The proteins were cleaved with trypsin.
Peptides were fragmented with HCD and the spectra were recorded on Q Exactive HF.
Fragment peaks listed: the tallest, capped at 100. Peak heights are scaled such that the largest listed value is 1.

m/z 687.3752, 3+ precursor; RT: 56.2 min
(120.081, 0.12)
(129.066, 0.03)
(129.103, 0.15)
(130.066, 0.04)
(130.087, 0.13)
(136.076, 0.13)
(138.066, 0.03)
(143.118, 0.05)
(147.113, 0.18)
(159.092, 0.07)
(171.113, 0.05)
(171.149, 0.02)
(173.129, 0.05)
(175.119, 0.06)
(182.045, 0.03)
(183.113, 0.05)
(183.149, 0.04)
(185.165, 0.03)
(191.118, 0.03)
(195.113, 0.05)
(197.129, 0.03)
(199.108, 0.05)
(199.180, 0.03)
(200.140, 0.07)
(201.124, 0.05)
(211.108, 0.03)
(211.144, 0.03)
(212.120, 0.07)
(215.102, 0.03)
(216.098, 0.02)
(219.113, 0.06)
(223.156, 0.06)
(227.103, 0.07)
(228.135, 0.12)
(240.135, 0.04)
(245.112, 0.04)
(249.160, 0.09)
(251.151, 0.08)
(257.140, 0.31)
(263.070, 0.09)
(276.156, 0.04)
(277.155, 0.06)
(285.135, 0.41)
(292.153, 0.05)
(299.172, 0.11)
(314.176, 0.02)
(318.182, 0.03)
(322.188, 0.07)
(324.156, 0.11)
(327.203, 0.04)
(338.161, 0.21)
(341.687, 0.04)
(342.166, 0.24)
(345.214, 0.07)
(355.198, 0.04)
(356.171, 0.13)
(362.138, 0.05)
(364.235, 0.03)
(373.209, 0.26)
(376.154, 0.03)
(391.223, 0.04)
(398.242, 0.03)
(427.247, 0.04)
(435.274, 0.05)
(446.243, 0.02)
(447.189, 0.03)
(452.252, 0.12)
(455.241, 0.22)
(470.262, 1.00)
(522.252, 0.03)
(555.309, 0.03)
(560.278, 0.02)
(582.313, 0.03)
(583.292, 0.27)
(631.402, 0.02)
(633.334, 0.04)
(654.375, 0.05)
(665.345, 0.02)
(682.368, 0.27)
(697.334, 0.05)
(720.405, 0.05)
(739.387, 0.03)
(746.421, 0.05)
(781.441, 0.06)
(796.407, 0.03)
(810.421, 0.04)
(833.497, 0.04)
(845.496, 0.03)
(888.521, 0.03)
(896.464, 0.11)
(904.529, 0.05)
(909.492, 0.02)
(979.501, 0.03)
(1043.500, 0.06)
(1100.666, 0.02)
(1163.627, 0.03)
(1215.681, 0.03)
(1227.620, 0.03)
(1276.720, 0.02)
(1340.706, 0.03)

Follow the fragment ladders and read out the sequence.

At charge 3+, a precursor m/z of 687.3752 gives a neutral mass of 2059.104 Da.

y ions: C-terminus first, starting mass water plus a proton (19.018):
y1 147.113: +128.095 = K
y2 276.156: +129.043 = E
y3 373.209: +97.053 = P
y4 470.262: +97.053 = P
y6 720.405: +250.143 = tentatively H + L/I, order unknown
y7 833.497: +113.092 = L/I
y8 904.529: +71.032 = A
From the end of the y ladder to the whole peptide (MH+): 1155.58 = an unassigned stretch

Series: b; read from: N-terminus; start: a proton (1.007):
b2 285.135: +284.128 = tentatively F + H, order unknown
b3 356.171: +71.036 = A
b4 455.241: +99.070 = V
b6 682.368: +227.127 = tentatively A + R, or L/I + N, or Q + V, order unknown
b7 781.441: +99.073 = V
b8 896.464: +115.023 = D
b9 1043.500: +147.036 = M(+15.99)
b11 1227.620: +184.120 = tentatively A + L/I, order unknown
b12 1340.706: +113.086 = L/I

Between the cleavages of b 1043.500 and y 904.529, by the precursor mass: 113.09 = L/I

Putting the steps together: [284.128]AV[227.127]VDM(+15.99)LAL[250.143]PPEK. This is not a full sequence. L stands for leucine or isoleucine, which have the same mass.

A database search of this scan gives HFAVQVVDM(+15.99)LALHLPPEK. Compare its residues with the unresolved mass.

- HF: calculated 284.127, observed 284.128
- QV: calculated 227.127, observed 227.127
- HL: calculated 250.143, observed 250.143
The whole peptide comes to 2059.092 Da, against 2059.104 measured.

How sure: secure
Marked peaks:
147.113: y1
276.156: y2
373.209: y3
470.262: y4
720.405: y6
833.497: y7
904.529: y8
285.135: b2
356.171: b3
455.241: b4
292.153: b5^2+
682.368: b6
341.687: b6^2+
781.441: b7
391.223: b7^2+
896.464: b8
1043.500: b9
522.252: b9^2+
1227.620: b11
1340.706: b12
739.387: b13^2+
129.103: y1-H2O
130.087: y1-NH3
355.198: y3-H2O
452.252: y4-H2O
1215.681: y11-CH4SO
338.161: b3-H2O
665.345: b6-NH3
979.501: b9-CH4SO
1163.627: b11-CH4SO
257.140: a2
427.247: a4
654.375: a6
143.118: int(AV-CO)
171.113: int(AV)
183.149: int(LP-CO)
191.118: int(FA-CO)
195.113: int(PP)
199.108: int(PE-CO)
200.140: int(VQ-CO)
211.144: int(LP)
215.102: int(VD)
219.113: int(FA)
223.156: int(LH-CO)
227.103: int(PE)
228.135: int(VQ)
251.151: int(LH)
263.070: int(DM(+15.99))
299.172: int(AVQ)
318.182: int(FAV)
322.188: int(ALH)
324.156: int(PPE)
327.203: int(VQV)
362.138: int(VDM(+15.99))
364.235: int(LHL)
376.154: int(DM(+15.99)L)
398.242: int(AVQV)
435.274: int(LALH)
446.243: int(FAVQ)
447.189: int(DM(+15.99)LA)
120.081: Imm-F